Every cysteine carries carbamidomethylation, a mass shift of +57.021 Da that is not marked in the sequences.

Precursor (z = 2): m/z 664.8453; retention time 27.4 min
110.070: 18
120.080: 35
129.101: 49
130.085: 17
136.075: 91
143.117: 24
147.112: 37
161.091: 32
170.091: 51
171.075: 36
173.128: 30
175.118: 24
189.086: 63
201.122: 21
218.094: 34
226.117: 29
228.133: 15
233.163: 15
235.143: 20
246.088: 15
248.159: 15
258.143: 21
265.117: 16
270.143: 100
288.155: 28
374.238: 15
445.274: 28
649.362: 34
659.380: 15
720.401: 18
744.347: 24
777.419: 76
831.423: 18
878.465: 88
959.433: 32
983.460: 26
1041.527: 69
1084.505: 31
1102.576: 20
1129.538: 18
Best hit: TSVYTGAGFAQVK
Match probability: 99%
Matched intensity: 63%; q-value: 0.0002; Residues the ladder does not order: T1-S2, G8-F9, Q11-V12
Ions assigned: y1 = 147.112, y3 = 374.238, y4 = 445.274, y6 = 649.362, y7 = 720.401, y8 = 777.419, y9 = 878.465, y10 = 1041.527, b2 = 189.086, b3 = 288.155, y1-H2O = 129.101, y1-NH3 = 130.085, b2-H2O = 171.075, b3-H2O = 270.143, a2 = 161.091, QV internal = 228.133, YT internal = 265.117, Imm-F = 120.080, Imm-Y = 136.075

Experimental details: Recorded for this sample: organism: human gut metagenome; material: feces (ex vivo cultured gut microbiota). Digestion protease: trypsin. The fragmentation method was HCD, and the measurements were made on Orbitrap Exploris 480.